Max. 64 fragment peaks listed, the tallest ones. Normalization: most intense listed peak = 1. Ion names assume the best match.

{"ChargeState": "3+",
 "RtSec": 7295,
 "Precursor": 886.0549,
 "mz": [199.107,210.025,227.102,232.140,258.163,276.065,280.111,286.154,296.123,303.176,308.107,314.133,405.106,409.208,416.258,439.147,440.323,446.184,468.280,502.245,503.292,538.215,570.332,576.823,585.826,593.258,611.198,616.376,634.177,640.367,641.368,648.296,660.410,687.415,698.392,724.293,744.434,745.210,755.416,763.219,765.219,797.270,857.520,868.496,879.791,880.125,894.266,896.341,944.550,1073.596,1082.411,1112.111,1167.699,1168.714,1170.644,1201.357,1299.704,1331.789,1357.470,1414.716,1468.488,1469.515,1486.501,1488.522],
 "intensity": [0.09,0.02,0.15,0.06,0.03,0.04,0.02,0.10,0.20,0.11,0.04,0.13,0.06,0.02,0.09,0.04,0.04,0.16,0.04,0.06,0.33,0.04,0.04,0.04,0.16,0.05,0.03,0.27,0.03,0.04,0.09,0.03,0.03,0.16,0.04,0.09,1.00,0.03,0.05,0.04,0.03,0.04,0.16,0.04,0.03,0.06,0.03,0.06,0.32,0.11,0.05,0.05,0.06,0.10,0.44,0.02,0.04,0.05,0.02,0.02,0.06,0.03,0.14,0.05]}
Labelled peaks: 199.107 -> int EP-CO; 227.102 -> int EP; 232.140 -> y2; 258.163 -> a2; 276.065 -> int C[Carbamidomethyl]D; 280.111 -> int C[Carbamidomethyl]F-CO; 286.154 -> b2; 296.123 -> int PES-H2O; 303.176 -> y3; 308.107 -> int C[Carbamidomethyl]F; 314.133 -> int PES; 405.106 -> int EC[Carbamidomethyl]D; 416.258 -> y4; 439.147 -> int C[Carbamidomethyl]FM; 446.184 -> b3; 503.292 -> y5; 576.823 -> y12-H2O++; 585.826 -> y12++; 593.258 -> b4; 616.376 -> y6; 687.415 -> y7; 724.293 -> b5; 744.434 -> y8; 857.520 -> y9; 896.341 -> b7; 944.550 -> y10; 1073.596 -> y11; 1082.411 -> b9; 1170.644 -> y12; 1357.470 -> b11; 1414.716 -> y14; 1468.488 -> b12-H2O; 1486.501 -> b12
Plausible peptides: {"VWC[Carbamidomethyl]FMGDGEC[Carbamidomethyl]DEPESLGAISLAGR": 0.99}
PTMs: carbamidomethylation on C3 and carbamidomethylation on C10
Calculated mass: 2655.1404 Da
Cleavages seen: 19 of 23
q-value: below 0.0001
From protein: Pyruvate dehydrogenase E1 component (aceE, Q59637)
Precursor neutral mass: 2655.143 Da

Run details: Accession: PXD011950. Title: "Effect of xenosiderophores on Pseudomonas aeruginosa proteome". The sample was prepared from Pseudomonas aeruginosa PAO1. Recorded for this sample: strain: PAO1; material: cell lysate; medium: iron-starvation medium. The proteins were cleaved with trypsin. Measurements were performed with Q Exactive as the instrument.